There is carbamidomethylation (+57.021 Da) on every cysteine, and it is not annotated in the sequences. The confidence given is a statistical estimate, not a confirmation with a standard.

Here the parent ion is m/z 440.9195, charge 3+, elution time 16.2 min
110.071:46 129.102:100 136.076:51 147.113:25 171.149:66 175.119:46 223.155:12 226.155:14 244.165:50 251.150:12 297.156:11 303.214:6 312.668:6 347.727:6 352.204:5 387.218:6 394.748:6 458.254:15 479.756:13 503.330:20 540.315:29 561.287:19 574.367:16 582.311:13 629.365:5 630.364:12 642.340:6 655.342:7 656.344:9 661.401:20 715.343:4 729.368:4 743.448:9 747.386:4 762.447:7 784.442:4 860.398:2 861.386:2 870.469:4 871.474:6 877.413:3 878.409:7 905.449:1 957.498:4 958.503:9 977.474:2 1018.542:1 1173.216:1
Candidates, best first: {"RVMATTSASLKR": "99%"}
Modified residues: none; Chemical formula: C54H101N19O17S; Monoisotopic mass: 1319.7344 Da; Matched intensity: 21%; Backbone bonds with an ion: 9 of 11; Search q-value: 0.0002; Source protein: CAP-Gly domain-containing linker protein 1 (CLIP1, P30622); Position in protein: 298-309; Taxon: Homo sapiens; Residues the ladder does not order: R1-M3
Fragment assignments:
110.071 46 none
129.102 100 none
136.076 51 none
147.113 25 none
171.149 66 none
175.119 46 y1
223.155 12 none
226.155 14 none
244.165 50 none
251.150 12 none
297.156 11 none
303.214 6 y2
312.668 6 none
347.727 6 none
352.204 5 none
387.218 6 b3
394.748 6 none
458.254 15 b4
479.756 13 none
503.330 20 y4
540.315 29 none
561.287 19 none
574.367 16 y5
582.311 13 none
629.365 5 none
630.364 12 none
642.340 6 b6-H2O
655.342 7 none
656.344 9 none
661.401 20 y6
715.343 4 none
729.368 4 b7-H2O
743.448 9 none
747.386 4 b7
762.447 7 y7
784.442 4 none
860.398 2 none
861.386 2 none
870.469 4 none
871.474 6 none
877.413 3 none
878.409 7 none
905.449 1 b9
957.498 4 none
958.503 9 none
977.474 2 none
1018.542 1 b10
1173.216 1 none

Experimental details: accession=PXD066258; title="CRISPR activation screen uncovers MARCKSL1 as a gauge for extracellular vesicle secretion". This sample is of Homo sapiens origin. The digest was prepared with trypsin. Fragmented using HCD.